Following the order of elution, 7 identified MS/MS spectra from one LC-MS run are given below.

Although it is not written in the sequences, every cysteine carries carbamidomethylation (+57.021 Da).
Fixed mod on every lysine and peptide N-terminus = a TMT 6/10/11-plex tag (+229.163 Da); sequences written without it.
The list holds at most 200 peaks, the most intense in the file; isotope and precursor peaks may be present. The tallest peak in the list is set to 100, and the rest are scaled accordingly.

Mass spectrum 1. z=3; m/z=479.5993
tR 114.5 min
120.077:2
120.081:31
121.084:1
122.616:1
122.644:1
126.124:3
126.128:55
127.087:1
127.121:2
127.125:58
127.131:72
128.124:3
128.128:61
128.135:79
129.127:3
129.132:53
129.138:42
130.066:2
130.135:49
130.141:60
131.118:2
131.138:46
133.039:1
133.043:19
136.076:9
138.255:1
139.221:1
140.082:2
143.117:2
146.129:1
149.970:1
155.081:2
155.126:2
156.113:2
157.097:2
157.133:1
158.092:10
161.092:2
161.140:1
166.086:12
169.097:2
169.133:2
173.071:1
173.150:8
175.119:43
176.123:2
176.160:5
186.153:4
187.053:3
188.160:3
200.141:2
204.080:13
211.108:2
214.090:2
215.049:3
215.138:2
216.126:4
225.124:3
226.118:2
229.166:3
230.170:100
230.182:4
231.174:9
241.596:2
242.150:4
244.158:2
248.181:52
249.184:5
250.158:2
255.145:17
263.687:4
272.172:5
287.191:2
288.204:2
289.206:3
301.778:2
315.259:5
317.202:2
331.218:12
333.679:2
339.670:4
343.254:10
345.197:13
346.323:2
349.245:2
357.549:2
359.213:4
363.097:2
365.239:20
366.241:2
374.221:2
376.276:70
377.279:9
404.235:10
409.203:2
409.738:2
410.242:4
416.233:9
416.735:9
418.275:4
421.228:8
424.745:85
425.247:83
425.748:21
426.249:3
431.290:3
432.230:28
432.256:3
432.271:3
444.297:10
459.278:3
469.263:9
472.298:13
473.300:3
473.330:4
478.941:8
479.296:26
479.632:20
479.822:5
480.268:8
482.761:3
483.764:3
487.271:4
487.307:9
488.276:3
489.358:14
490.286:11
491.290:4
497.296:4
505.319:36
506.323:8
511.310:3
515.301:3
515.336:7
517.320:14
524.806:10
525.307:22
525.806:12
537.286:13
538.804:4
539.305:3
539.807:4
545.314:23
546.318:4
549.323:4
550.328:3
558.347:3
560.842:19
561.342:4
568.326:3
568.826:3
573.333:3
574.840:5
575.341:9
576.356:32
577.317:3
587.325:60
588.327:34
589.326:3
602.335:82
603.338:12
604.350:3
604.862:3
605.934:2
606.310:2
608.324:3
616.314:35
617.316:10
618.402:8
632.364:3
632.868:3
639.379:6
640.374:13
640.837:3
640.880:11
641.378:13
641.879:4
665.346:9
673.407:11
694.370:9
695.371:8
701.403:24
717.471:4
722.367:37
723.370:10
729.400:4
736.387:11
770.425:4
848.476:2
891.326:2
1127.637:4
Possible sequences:
1) DSIGVCAEK	almost certain
Mods: only the fixed ones | Formula: C55[13C]8H107N13[15N]2O20S | Explained intensity: 48% | Protein: Cytokine receptor-like factor 3 (CRLF3, Q8IUI8)
Fragment matches: reporter 126.124, reporter 126.128, reporter 127.121, reporter 127.125, reporter 127.131, reporter 128.124, reporter 128.128, reporter 128.135, reporter 129.127, reporter 129.132, reporter 129.138, reporter 130.135, reporter 130.141, reporter 131.138, immonium C(cam) 133.043, whole tag 230.170, whole tag+i 231.174, y2-18^2 244.158, a1 317.202, b1 345.197, y1 376.276, y1+i 377.279, a2 404.235, b2 432.230, y2-18 487.307, y2 505.319, y2+i 506.323, a3 517.320, b3 545.314, b3+i 546.318, y3-18 558.347, y3 576.356, b4 602.335, b4+i 603.338, a5 673.407, b5 701.403, y4 736.387

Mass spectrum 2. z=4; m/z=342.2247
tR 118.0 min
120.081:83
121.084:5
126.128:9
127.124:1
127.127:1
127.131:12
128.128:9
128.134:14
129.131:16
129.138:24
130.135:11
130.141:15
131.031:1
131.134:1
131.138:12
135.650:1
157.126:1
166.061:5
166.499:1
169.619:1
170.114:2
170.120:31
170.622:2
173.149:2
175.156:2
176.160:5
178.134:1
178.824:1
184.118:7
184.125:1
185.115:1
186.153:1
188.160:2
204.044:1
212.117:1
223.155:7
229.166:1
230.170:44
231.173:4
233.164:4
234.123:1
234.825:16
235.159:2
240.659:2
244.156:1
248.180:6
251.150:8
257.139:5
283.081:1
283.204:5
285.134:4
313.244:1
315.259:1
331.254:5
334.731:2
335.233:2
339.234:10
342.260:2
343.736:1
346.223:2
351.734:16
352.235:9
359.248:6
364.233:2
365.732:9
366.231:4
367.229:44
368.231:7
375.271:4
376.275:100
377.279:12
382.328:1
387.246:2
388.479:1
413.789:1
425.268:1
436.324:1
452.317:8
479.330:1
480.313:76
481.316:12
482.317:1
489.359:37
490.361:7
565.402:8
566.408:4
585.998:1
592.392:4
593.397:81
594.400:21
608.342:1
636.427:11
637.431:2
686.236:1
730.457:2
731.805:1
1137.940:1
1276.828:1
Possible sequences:
1) HLIHFLK	almost certain
Mods: only the fixed ones | Formula: C61[13C]8H110N14[15N]2O12 | Explained intensity: 83% | Protein: Spermatogenesis-defective protein 39 homolog (VIPAS39, Q9H9C1)
Fragment matches: immonium F 120.081, immonium F+i 121.084, reporter 126.128, reporter 127.124, reporter 127.127, reporter 127.131, reporter 128.128, reporter 128.134, reporter 129.131, reporter 129.138, reporter 130.135, reporter 130.141, reporter 131.134, reporter 131.138, b1^2 184.118, int. IH-28 223.155, whole tag 230.170, whole tag+i 231.173, b2^2 240.659, b4^3 244.156, int. IH 251.150, int. HF-28 257.139, int. HF 285.134, a1 339.234, y1-17 359.248, int. LIH 364.233, b4^2 365.732, b4^2+i 366.231, b1 367.229, b1+i 368.231, y1 376.275, y1+i 377.279, y4^2 387.246, a2 452.317, b2 480.313, b2+i 481.316, b2+2i 482.317, y2 489.359, y2+i 490.361, a3 565.402, a3+i 566.408, b3 593.397, b3+i 594.400, y3 636.427, y3+i 637.431, b4 730.457

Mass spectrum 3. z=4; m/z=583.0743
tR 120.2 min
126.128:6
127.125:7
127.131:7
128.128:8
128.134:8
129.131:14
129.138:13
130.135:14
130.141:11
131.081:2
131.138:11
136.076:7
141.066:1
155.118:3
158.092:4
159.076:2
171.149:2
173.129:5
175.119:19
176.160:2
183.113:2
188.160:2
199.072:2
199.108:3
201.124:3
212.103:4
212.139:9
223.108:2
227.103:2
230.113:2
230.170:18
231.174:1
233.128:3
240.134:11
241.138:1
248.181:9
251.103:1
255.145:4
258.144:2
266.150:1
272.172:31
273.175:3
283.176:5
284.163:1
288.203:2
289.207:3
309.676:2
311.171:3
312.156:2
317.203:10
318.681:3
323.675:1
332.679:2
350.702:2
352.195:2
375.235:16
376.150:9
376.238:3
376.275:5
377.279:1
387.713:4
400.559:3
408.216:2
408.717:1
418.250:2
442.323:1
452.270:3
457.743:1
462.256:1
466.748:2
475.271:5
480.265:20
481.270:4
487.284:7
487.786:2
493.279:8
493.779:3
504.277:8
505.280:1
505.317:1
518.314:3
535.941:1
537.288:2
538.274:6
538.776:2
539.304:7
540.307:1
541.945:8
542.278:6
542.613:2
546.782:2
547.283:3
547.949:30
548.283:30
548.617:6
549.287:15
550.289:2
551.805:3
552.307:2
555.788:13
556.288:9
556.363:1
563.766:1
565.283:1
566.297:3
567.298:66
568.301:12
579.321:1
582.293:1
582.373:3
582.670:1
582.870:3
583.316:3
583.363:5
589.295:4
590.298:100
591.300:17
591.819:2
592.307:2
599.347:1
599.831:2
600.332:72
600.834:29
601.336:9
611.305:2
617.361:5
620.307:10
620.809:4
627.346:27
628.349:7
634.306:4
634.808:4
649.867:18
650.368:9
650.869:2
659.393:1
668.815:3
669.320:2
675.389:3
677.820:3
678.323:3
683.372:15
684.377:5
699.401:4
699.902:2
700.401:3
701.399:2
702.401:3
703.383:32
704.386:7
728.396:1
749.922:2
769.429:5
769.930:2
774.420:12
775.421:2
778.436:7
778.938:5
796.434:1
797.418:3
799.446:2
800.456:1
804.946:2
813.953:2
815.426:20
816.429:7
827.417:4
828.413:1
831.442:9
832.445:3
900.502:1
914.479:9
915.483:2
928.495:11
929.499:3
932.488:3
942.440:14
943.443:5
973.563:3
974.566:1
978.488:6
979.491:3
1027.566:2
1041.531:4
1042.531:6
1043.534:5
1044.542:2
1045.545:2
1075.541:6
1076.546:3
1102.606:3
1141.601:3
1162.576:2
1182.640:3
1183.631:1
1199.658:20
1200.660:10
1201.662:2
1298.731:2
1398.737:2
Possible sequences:
1) STGDIAGTVVPETNKEPR	almost certain
Mods: only the fixed ones | Formula: C94[13C]8H171N25[15N]2O34 | Explained intensity: 53% | Protein: Tight junction protein 2 (TJP2, Q9UDY2)
Fragment matches: reporter 126.128, reporter 127.125, reporter 127.131, reporter 128.128, reporter 128.134, reporter 129.131, reporter 129.138, reporter 130.135, reporter 130.141, int. TG-28 131.081, reporter 131.138, int. TG-18 141.066, y1-17 158.092, int. TG 159.076, int. TV-28 173.129, y1 175.119, int. TV-18 183.113, int. PE-28 199.108, int. TV 201.124, int. AGT-18 212.103, int. PE 227.103, int. AGT 230.113, whole tag 230.170, whole tag+i 231.174, int. GTV-18 240.134, int. GTV-18+i 241.138, y2-17 255.145, int. GTV 258.144, y2 272.172, y2+i 273.175, a1 289.207, b1 317.203, y8^3 400.559, b2 418.250, b3 475.271, y6^2 487.284, y6^2+i 487.786, y7^2 551.805, y7^2+i 552.307, b4 590.298, b4+i 591.300, y8-17^2 591.819, b4+2i 592.307, y8^2 600.332, y8^2+i 600.834, y8^2+2i 601.336, y9^2 649.867, y9^2+i 650.368, y9^2+2i 650.869, a5 675.389, y10^2 699.401, y10^2+i 699.902, y10^2+2i 700.401, int. ETNK 702.401, b5 703.383, b5+i 704.386, y11^2 749.922, y12-18^2 769.429, y12-18^2+i 769.930, b6 774.420, b6+i 775.421, y12^2 778.436, y12^2+i 778.938, int. PETNK 799.446, int. PETNK+i 800.456, y13-18^2 804.946, y13^2 813.953, b7 831.442, b7+i 832.445, b8-18 914.479, b8-18+i 915.483, int. PETNKE 928.495, int. PETNKE+i 929.499, b8 932.488, y6 973.563, y6+i 974.566, y7 1102.606, y8-17 1182.640, y8 1199.658, y8+i 1200.660, y8+2i 1201.662, y9 1298.731

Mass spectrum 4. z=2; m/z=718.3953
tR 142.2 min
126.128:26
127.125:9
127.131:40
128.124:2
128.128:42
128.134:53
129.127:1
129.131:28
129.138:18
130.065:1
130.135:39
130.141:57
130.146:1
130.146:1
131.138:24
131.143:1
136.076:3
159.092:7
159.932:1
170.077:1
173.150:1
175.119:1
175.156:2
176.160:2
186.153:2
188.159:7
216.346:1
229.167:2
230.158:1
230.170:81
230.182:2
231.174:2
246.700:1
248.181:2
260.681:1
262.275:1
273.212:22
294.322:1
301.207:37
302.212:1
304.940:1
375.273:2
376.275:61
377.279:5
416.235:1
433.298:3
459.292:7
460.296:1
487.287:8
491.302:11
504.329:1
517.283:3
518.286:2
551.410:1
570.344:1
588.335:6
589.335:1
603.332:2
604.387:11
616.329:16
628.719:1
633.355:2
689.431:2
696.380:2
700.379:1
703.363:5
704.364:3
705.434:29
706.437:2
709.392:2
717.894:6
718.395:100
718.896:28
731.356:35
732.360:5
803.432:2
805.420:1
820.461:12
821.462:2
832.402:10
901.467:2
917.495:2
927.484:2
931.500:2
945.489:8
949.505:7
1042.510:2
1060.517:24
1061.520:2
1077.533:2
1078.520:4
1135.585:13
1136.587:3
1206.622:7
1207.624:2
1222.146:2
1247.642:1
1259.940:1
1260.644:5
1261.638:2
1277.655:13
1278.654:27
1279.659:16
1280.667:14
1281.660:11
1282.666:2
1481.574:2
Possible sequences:
1) AWEDTLDK	almost certain
Mods: only the fixed ones | Formula: C59[13C]8H104N12[15N]2O20 | Explained intensity: 84% | Protein: Extracellular matrix protein 1 (ECM1, Q16610)
Fragment matches: reporter 126.128, reporter 127.125, reporter 127.131, reporter 128.124, reporter 128.128, reporter 128.134, reporter 129.127, reporter 129.131, reporter 129.138, reporter 130.135, reporter 130.141, reporter 130.146, reporter 130.146, reporter 131.138, reporter 131.143, immonium W 159.092, whole tag 230.170, whole tag+i 231.174, a1 273.212, b1 301.207, b1+i 302.212, y1 376.275, y1+i 377.279, a2 459.292, a2+i 460.296, b2 487.287, y2 491.302, a3 588.335, a3+i 589.335, y3 604.387, b3 616.329, a4 703.363, a4+i 704.364, y4 705.434, y4+i 706.437, precursor-18^2 709.392, precursor^2 718.395, precursor^2+i 718.896, b4 731.356, b4+i 732.360, y5-17 803.432, y5 820.461, y5+i 821.462, b5 832.402, a6 917.495, b6-18 927.484, y6-18 931.500, b6 945.489, y6 949.505, b7-18 1042.510, b7 1060.517, b7+i 1061.520, y7 1135.585, y7+i 1136.587

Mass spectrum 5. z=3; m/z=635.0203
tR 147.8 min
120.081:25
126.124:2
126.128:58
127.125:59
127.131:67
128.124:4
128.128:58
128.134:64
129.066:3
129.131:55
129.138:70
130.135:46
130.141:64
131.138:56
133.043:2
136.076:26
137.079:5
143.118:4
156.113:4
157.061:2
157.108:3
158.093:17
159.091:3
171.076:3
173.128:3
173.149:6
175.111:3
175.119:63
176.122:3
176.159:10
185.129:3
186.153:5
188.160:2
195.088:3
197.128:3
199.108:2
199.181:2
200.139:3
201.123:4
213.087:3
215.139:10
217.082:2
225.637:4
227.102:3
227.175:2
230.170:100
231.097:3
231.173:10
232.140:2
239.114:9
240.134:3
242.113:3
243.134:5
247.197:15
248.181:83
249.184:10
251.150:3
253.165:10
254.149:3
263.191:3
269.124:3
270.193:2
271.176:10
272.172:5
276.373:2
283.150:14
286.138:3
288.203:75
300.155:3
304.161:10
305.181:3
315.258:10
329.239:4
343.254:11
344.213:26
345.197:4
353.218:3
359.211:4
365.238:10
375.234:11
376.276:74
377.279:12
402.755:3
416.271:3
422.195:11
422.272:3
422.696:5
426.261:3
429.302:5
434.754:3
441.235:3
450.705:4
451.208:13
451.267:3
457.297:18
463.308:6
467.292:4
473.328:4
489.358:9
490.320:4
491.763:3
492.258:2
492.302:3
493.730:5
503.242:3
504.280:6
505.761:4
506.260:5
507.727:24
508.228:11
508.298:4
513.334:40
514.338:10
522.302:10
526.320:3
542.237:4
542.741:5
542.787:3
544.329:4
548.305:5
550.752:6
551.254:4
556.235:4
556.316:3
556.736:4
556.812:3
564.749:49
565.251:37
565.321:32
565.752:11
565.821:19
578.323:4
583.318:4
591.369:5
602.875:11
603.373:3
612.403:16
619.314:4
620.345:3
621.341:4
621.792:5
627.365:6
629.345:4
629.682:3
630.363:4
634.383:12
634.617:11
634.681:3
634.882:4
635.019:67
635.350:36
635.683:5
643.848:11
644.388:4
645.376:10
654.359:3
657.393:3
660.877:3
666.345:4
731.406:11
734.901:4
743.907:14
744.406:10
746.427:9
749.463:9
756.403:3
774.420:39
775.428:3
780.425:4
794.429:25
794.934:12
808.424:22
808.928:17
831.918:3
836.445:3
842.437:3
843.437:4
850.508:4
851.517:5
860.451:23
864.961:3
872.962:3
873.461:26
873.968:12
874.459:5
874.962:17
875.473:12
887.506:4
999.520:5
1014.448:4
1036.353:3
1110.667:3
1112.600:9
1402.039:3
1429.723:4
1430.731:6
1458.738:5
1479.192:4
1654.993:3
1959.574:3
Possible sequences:
1) NLSTEIRENLSELR	almost certain
Mods: only the fixed ones | Formula: C77[13C]4H140N23[15N]O28 | Explained intensity: 55% | Protein: Transmembrane channel-like protein 5 (TMC5, Q6UXY8)
Fragment matches: reporter 126.124, reporter 126.128, reporter 127.125, reporter 127.131, reporter 128.124, reporter 128.128, reporter 128.134, reporter 129.131, reporter 129.138, reporter 130.135, reporter 130.141, reporter 131.138, y1-18 157.108, y1-17 158.093, y1 175.119, y1+i 176.122, whole tag 230.170, whole tag+i 231.173, y2-18 270.193, y2-17 271.176, y2 288.203, b1 344.213, a2 429.302, b2 457.297, y4 504.280, b7^2 522.302, b3-18 526.320, b3 544.329, y9-18^2 556.316, y9^2 565.321, y9^2+i 565.821, b4-18 627.365, precursor-17^3 629.345, precursor-17^3+i 629.682, precursor^3 635.019, precursor^3+i 635.350, precursor^3+2i 635.683, b9^2 643.848, b4 645.376, y6 731.406, b11-18^2 734.901, b11^2 743.907, b11^2+i 744.406, a5 746.427, b5-18 756.403, b5 774.420, b5+i 775.428, y13^2 780.425, b12^2 808.424, b12^2+i 808.928, y7-18 842.437, y7 860.451, b6 887.506, y8-17 999.520, y9-17 1112.600, y12-17 1429.723, y12-17+i 1430.731

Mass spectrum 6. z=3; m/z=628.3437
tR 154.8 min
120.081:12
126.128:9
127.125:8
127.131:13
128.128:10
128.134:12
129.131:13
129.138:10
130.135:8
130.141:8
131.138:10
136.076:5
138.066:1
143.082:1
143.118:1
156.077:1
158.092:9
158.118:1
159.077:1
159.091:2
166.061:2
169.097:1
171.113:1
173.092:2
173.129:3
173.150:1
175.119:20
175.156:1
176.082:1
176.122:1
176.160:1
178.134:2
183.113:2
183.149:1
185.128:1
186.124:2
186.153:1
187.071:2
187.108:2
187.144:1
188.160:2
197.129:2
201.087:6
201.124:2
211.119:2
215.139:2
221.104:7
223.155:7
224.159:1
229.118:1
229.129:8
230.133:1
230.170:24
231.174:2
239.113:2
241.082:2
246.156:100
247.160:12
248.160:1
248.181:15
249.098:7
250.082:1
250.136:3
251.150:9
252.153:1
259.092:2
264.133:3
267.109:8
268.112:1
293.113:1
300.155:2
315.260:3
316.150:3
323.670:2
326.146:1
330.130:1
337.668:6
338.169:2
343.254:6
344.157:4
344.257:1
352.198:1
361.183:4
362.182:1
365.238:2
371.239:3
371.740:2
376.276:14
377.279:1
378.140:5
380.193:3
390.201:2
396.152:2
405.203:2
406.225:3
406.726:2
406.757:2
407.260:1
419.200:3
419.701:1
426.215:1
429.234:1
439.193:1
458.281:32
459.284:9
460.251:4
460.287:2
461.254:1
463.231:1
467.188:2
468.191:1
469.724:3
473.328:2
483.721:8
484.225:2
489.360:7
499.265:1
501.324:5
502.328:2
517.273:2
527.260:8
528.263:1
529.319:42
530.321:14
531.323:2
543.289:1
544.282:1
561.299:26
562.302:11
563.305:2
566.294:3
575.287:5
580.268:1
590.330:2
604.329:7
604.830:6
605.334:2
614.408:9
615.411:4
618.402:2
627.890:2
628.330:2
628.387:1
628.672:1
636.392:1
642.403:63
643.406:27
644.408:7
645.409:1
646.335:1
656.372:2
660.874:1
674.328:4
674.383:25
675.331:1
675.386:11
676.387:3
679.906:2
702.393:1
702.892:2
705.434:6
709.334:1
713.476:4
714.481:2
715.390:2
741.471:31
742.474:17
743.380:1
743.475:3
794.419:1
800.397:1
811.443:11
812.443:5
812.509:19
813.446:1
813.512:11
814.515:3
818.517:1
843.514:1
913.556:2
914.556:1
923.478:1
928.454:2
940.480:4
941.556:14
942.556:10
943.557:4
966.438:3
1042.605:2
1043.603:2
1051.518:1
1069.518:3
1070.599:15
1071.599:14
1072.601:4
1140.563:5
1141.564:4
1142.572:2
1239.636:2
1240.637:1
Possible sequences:
1) CHFYEVLSEIK	highly likely
Mods: only the fixed ones | Formula: C81[13C]8H137N17[15N]2O23S | Explained intensity: 20% | Protein: Protein virilizer homolog (VIRMA, Q69YN4)
Fragment matches: immonium F 120.081, reporter 126.128, reporter 127.125, reporter 127.131, reporter 128.128, reporter 128.134, reporter 129.131, reporter 129.138, reporter 130.135, reporter 130.141, reporter 131.138, immonium Y 136.076, whole tag 230.170, whole tag+i 231.174, b2^2 264.133, b3^2 337.668, b3^2+i 338.169, y1 376.276, y1+i 377.279, b1 390.201, b4^2 419.200, b4^2+i 419.701, b5^2 483.721, b5^2+i 484.225, y2 489.360, a2 499.265, b2 527.260, b2+i 528.263, y3 618.402, a3 646.335, b3 674.328, b3+i 675.331, y4 705.434, y5 818.517, b5 966.438

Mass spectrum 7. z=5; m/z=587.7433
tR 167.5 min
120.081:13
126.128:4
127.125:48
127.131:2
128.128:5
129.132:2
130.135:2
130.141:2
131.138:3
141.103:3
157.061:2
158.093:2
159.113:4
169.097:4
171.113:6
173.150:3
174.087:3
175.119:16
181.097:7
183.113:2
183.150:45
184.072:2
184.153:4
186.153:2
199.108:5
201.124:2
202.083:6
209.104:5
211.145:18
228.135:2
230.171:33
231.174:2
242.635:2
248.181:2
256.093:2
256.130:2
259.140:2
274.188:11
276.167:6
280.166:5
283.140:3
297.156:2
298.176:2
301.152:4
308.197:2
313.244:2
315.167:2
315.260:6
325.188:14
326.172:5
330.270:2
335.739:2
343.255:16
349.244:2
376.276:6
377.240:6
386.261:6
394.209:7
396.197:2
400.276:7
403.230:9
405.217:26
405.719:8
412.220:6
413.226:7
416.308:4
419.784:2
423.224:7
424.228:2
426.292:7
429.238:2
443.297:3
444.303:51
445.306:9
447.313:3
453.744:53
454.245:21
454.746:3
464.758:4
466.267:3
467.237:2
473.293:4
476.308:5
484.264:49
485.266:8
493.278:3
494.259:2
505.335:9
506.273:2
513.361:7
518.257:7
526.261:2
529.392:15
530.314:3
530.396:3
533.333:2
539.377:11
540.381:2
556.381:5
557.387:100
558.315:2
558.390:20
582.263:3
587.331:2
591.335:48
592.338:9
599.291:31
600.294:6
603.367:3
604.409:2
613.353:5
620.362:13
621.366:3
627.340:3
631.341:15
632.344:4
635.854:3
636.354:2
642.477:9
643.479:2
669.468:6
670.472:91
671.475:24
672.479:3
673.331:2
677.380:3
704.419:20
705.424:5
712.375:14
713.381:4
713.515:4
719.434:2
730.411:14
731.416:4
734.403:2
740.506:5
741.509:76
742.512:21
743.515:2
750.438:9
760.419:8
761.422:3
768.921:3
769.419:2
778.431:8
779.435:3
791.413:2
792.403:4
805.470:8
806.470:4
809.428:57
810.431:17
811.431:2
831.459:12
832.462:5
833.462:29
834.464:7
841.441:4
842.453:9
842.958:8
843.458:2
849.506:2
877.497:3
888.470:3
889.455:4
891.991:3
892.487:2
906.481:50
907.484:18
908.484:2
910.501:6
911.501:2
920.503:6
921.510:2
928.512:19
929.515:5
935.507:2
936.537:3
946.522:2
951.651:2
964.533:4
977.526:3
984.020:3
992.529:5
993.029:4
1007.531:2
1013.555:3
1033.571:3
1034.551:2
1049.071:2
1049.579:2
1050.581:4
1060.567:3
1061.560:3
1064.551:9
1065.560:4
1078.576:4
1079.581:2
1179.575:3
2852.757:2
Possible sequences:
1) LTLLAPLNSVFKDGTPPIDAHTR	almost certain
Mods: only the fixed ones | Formula: C128[13C]8H222N32[15N]2O37 | Explained intensity: 73% | Protein: Transforming growth factor-beta-induced protein ig-h3 (TGFBI, Q15582)
Fragment matches: immonium F 120.081, reporter 126.128, reporter 127.125, reporter 127.131, reporter 128.128, reporter 129.132, reporter 130.135, reporter 130.141, reporter 131.138, int. AP-28 141.103, y1-17 158.093, int. AP 169.097, int. TP-28 171.113, int. NS-28 174.087, y1 175.119, int. TP-18 181.097, int. PL-28 183.150, int. NS-18 184.072, int. PL-28+i 184.153, int. TP 199.108, int. NS 202.083, int. AH 209.104, int. PL 211.145, int. LN 228.135, whole tag 230.171, whole tag+i 231.174, y4^2 242.635, int. GTP 256.130, y2-17 259.140, y2 276.167, int. NSV-18 283.140, int. LNS-18 297.156, int. NSV 301.152, int. PPI 308.197, int. LNS 315.167, a1 315.260, int. PLN 325.188, int. PID 326.172, b1 343.255, y3-17 396.197, y7^2 405.217, y7^2+i 405.719, int. PLNS 412.220, y3 413.226, a2 416.308, int. PPID 423.224, int. PPID+i 424.228, b2-18 426.292, b2 444.303, b2+i 445.306, y8^2 453.744, y8^2+i 454.245, y8^2+2i 454.746, y4-17 467.237, int. KD 473.293, y4 484.264, y4+i 485.266, int. PPIDA 494.259, int. FK 505.335, a3 529.392, int. KDG 530.314, a3+i 530.396, b3-18 539.377, b3-18+i 540.381, b3 557.387, b3+i 558.390, y5-17 582.263, y5 599.291, y5+i 600.294, int. FKD 620.362, int. FKD+i 621.366, a4 642.477, a4+i 643.479, b4 670.472, b4+i 671.475, b4+2i 672.479, int. FKDG 677.380, y6 712.375, y6+i 713.381, a5 713.515, int. VFKD 719.434, b5 741.509, b5+i 742.512, b5+2i 743.515, y12^2 768.921, y12^2+i 769.419, y7-18 791.413, y7-17 792.403, y7 809.428, y7+i 810.431, y7+2i 811.431, y13^2 842.453, y13^2+i 842.958, y13^2+2i 843.458, y8-18 888.470, y8-17 889.455, y14^2 891.991, y14^2+i 892.487, y8 906.481, y8+i 907.484, y8+2i 908.484, y15^2 935.507, b7 951.651, y16-17^2 984.020, y16^2 992.529, y16^2+i 993.029, y9 1007.531, y17^2 1049.071, y17^2+i 1049.579, y10 1064.551, y10+i 1065.560, y11 1179.575

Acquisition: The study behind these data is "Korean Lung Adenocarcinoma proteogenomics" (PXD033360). The origin of the sample is Homo sapiens. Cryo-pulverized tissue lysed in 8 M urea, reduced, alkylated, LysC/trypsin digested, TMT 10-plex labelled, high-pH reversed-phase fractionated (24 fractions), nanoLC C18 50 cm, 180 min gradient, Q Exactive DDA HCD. Conditions of this sample: material: lung tissue; clinical group: never-smoker lung adenocarcinoma without EGFR or ALK alteration; extract: tryptic peptides, high-pH reversed-phase fraction, global proteome; fraction: 8. Cleaved with trypsin. Peptides were fragmented with HCD and the spectra were recorded on Q Exactive.